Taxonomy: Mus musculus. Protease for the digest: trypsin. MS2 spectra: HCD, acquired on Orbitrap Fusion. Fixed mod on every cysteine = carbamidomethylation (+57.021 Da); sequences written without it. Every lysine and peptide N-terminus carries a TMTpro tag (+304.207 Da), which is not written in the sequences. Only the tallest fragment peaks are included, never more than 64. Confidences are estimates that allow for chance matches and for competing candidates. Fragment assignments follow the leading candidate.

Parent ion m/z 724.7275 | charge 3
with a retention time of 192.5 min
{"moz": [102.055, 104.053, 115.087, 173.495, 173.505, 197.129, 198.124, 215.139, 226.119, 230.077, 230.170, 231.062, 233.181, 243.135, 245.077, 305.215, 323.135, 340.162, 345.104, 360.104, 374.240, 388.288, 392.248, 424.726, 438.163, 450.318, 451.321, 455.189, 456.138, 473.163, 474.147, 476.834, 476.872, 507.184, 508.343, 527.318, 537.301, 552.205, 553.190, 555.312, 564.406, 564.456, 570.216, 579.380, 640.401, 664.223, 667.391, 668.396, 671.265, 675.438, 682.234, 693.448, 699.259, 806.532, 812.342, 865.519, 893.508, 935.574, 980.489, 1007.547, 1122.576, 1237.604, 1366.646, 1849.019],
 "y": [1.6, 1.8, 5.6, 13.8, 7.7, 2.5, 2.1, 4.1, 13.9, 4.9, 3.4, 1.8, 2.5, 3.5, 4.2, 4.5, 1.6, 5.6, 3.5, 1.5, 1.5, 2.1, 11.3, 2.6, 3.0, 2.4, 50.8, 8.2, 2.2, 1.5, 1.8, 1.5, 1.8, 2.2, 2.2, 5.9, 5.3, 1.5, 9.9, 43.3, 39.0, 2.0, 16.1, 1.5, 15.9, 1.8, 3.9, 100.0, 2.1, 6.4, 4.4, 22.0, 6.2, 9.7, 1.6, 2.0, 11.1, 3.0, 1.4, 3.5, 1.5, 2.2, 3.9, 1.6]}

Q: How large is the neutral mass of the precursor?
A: Neutral mass: 2171.161 Da; formula: (m/z − 1.00728) × 3.

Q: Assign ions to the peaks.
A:
  102.055 imm. E
  198.124 PQ-28 internal
  215.139 EL-28 internal
  226.119 PQ internal
  230.077 ND internal
  231.062 DD internal
  243.135 EL internal
  245.077 DE internal
  305.215 whole tag
  340.162 PQN internal
  345.104 NDD internal
  360.104 DDE internal
  392.248 b1
  451.321 y1
  455.189 PQND internal
  473.163 QNDD internal
  474.147 NDDE internal
  527.318 a2
  537.301 b2-18
  555.312 b2
  564.406 y2
  570.216 PQNDD internal
  640.401 a3
  668.396 b3
  675.438 y3-18
  693.448 y3
  699.259 PQNDDE internal
  806.532 y4
  893.508 b5
  935.574 y5
  1007.547 b6
  1122.576 b7
  1237.604 b8
  1366.646 b9

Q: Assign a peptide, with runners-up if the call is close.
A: SYLPQNDDELELK (99%)

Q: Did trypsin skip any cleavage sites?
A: There are none.